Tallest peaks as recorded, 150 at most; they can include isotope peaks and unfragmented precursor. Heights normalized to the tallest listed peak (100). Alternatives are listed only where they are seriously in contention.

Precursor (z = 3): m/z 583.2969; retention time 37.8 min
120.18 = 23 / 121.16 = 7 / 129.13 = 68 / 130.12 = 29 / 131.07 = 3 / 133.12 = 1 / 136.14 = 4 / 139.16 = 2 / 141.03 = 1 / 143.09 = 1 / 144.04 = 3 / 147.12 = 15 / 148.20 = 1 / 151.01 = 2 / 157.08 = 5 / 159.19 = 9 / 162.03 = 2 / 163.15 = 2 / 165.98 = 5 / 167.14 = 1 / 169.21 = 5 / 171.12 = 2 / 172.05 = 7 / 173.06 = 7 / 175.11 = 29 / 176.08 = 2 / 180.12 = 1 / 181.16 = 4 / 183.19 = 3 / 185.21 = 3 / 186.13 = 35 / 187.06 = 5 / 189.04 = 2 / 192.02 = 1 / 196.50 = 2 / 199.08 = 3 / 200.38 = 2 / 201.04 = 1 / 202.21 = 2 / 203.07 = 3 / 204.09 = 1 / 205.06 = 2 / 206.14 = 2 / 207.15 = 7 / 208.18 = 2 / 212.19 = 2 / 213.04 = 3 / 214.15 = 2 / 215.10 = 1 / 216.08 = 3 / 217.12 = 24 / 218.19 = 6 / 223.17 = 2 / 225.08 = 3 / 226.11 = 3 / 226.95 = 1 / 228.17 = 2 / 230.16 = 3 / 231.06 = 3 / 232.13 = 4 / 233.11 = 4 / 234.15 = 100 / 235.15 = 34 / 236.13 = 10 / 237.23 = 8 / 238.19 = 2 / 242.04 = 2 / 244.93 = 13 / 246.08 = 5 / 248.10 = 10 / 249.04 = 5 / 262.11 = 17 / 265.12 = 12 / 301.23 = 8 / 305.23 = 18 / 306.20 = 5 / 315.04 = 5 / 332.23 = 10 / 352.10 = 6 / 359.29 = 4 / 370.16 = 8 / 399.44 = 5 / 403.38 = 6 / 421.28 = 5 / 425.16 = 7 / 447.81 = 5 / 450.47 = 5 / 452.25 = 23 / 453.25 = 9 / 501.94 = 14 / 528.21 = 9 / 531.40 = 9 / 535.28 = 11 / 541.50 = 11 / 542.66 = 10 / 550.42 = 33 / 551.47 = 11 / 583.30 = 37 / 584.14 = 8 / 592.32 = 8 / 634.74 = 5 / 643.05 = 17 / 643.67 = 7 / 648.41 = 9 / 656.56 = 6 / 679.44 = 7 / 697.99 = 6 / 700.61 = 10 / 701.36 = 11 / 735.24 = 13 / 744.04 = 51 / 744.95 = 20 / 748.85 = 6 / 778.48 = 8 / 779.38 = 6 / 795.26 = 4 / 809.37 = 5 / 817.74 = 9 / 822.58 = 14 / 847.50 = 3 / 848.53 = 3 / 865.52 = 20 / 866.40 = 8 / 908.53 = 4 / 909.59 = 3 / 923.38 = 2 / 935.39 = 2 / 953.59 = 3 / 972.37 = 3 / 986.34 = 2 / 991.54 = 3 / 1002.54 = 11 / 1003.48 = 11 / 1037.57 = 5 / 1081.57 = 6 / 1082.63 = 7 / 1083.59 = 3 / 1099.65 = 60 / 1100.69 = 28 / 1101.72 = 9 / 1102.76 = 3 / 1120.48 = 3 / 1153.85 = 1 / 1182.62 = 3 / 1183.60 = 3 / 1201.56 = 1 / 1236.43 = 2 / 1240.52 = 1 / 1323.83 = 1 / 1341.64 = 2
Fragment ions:
ion	m/z
y_1 +K	147.12
y_2 +T	248.10
y_3 +G	305.23
y_4 +F	452.25
y_6 +NI	679.44
y_7 +V	778.48
y_8 +S	865.52
y_9 +H	1002.54
y_9++	501.94
y_10 +P	1099.65
y_10++	550.42
y_12++ +GK	643.05
y_13++ +D	700.61
y_14++ +S	744.04
y_15++ +F	817.74
b_2 +NF	262.11
b_3++ +S	175.11
b_10++	535.28
b_11 +N	1183.60
b_11++	592.32
y_1-H2O	129.13
y_2-H2O	230.16
y_10-H2O++	541.50
b_3-NH3	332.23
a_2	234.15
imm F	120.18
y_4 M+1	453.25
y_10 M+1	1100.69
Peptide: NFSDGKPHSVNIFGTK (high)
Molecular formula: C78H118N22O24
Monoisotopic mass: 1746.8689 Da
Intensity explained: 47%
Bond coverage: 14 of 15
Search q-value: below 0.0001
From protein: 3-ketosteroid-9-alpha-monooxygenase, oxygenase component (kshA, A0R4R3)
Location: 32-47
Species: Mycolicibacterium smegmatis
Measured neutral mass: 1746.869 Da

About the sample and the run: The sample was taken from Mycolicibacterium smegmatis. Conditions of this sample: material: whole cells; medium: Middlebrook 7H9; time: mid-exponential phase (OD600 0.8); genotype: nagA deletion mutant. Peptides were produced with trypsin as the protease. Measured on Orbitrap Fusion. Expect fragment mass errors of up to 0.5 m/z.